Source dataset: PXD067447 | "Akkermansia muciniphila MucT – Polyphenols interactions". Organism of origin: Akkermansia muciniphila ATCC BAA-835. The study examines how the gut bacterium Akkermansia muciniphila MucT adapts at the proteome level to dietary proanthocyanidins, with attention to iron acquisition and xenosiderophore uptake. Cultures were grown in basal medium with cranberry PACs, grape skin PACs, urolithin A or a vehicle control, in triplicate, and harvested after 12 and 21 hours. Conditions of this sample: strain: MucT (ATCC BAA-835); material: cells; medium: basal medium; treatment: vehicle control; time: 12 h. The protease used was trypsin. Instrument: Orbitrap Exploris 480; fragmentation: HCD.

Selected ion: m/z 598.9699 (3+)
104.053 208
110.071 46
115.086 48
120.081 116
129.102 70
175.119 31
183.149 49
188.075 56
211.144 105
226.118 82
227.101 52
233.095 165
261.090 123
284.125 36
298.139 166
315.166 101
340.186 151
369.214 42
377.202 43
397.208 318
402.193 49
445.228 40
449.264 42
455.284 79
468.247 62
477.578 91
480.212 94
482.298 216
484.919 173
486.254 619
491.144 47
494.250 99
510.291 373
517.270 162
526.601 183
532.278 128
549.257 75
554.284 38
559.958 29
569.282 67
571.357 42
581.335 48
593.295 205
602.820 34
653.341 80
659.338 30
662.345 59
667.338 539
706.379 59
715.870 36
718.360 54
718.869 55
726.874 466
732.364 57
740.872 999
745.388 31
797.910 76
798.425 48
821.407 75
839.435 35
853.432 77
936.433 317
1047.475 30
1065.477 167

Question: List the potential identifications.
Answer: RNMFIKEREEFPQA
Confidence: 0.99

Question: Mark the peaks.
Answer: 740.87 = b11++, 667.34 = b10++, 104.05 = Imm-M, 593.30 = parent-NH3+++, 298.14 = y3-NH3, 120.08 = Imm-F, 315.17 = y3, 853.43 = b13++, 549.26 = b4, 662.35 = b5, 732.36 = b11-NH3++, 402.19 = b3, 602.82 = b9++
Probably co-isolated: MEDDIICTEK/2 at m/z 598.76, with 261.09 = b2, 377.20 = y3, 480.21 = y4, 491.14 = b4, 706.38 = y6, 821.41 = y7, 936.43 = y8, 1065.48 = y9